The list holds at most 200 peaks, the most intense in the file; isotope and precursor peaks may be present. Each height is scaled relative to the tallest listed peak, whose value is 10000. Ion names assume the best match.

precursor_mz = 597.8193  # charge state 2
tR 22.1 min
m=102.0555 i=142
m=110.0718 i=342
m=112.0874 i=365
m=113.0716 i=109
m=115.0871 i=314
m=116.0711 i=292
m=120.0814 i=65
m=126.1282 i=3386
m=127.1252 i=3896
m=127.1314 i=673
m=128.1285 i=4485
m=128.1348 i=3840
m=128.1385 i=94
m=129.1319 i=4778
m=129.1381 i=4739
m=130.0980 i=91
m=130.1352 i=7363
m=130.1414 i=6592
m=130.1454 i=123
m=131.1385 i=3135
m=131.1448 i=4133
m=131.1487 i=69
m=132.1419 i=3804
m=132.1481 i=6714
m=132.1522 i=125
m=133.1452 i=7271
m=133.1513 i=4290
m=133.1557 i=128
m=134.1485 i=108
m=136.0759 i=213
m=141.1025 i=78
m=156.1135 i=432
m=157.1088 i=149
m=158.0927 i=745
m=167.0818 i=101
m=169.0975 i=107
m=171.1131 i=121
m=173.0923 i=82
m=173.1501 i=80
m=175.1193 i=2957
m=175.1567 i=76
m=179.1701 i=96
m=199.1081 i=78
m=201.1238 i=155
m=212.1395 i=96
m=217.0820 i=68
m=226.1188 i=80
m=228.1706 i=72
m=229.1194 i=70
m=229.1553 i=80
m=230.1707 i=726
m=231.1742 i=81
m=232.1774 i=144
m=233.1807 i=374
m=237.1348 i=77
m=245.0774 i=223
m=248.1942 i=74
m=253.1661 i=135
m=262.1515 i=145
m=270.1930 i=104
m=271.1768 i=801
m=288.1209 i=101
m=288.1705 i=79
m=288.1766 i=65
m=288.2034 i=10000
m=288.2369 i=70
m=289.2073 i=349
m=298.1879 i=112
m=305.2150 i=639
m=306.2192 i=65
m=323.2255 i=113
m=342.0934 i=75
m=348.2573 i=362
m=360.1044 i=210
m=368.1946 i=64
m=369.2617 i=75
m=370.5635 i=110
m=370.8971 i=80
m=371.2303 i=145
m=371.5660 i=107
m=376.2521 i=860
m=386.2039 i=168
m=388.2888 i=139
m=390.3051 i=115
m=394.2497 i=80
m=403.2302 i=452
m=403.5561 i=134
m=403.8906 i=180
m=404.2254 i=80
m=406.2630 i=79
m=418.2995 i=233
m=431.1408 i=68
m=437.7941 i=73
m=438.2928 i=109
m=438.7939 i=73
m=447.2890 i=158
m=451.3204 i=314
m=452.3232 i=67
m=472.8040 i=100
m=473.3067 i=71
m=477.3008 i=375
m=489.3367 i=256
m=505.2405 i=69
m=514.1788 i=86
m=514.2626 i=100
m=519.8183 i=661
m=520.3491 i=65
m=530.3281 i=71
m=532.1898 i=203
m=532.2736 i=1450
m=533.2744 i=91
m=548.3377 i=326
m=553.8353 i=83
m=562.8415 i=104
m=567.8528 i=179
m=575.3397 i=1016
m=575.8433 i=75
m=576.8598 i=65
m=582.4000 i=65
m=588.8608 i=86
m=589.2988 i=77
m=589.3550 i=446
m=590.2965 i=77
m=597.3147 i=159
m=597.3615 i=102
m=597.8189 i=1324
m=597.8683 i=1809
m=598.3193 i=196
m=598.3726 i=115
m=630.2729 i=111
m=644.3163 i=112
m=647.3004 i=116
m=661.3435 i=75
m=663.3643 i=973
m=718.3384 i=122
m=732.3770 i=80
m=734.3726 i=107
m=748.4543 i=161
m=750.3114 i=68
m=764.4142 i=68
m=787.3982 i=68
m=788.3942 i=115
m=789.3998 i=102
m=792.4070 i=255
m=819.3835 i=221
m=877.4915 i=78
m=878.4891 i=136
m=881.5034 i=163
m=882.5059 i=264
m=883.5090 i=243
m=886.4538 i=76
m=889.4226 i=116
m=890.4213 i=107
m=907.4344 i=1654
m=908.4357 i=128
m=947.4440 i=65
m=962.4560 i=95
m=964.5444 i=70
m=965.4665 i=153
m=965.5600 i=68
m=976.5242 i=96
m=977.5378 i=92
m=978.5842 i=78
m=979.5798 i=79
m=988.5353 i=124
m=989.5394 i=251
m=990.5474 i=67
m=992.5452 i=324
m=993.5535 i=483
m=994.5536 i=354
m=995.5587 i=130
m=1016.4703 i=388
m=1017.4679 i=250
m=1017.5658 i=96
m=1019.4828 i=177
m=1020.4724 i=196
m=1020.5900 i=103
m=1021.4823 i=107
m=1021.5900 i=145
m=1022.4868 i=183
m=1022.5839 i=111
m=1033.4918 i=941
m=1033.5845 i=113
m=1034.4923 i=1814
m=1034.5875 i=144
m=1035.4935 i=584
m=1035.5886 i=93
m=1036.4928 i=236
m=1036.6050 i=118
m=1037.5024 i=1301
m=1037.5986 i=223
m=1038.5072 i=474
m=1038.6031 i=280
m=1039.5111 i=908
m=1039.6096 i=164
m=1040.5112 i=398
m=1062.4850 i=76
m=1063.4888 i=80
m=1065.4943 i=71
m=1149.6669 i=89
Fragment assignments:
mz,ion
102.0555,imm. E
112.0874,imm. R-NH3
126.1282,reporter
127.1252,reporter
127.1314,reporter
128.1285,reporter
128.1348,reporter
128.1385,reporter
129.1319,reporter
129.1381,reporter
130.1352,reporter
130.1414,reporter
130.1454,reporter
131.1385,reporter
131.1448,reporter
131.1487,reporter
132.1419,reporter
132.1481,reporter
132.1522,reporter
133.1452,reporter
133.1513,reporter
133.1557,reporter
134.1485,reporter
157.1088,y1-H2O
158.0927,y1-NH3
173.0923,int(TA)
175.1193,y1
201.1238,int(DL-CO)
217.0820,int(DE-CO)
229.1194,int(DL)
245.0774,int(DE)
270.1930,y2-H2O
271.1768,y2-NH3
288.1209,int(TAD)
288.2034,y2
289.2073,y2 13C
305.2150,cleaved tag
306.2192,cleaved tag 13C
342.0934,int(DED-H2O)
348.2573,a1
360.1044,int(DED)
376.2521,b1
386.2039,y3-NH3
403.2302,y3
431.1408,int(ADED)
477.3008,b2
514.2626,y4-H2O
530.3281,b3-H2O
532.2736,y4
533.2744,y4 13C
548.3377,b3
597.8189,parent++
598.3193,parent++ 13C
630.2729,y5-NH3
647.3004,y5
663.3643,b4
718.3384,y6
764.4142,a5
792.4070,b5
819.3835,y7
889.4226,b6-H2O
890.4213,b6-H2O 13C
907.4344,b6
908.4357,b6 13C
Assignment: (+304.21)-ATADEDLR (prob. 99%)
Calculated mass: 1193.6213 Da; Measured neutral mass: 1193.624 Da; Residues whose order the peaks leave open: none

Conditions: Sample conditions: organism: Homo sapiens; influenza A virus; strain: A549; material: cells; fraction: F13. Digestion of the proteins employed trypsin. Peptides were fragmented with HCD.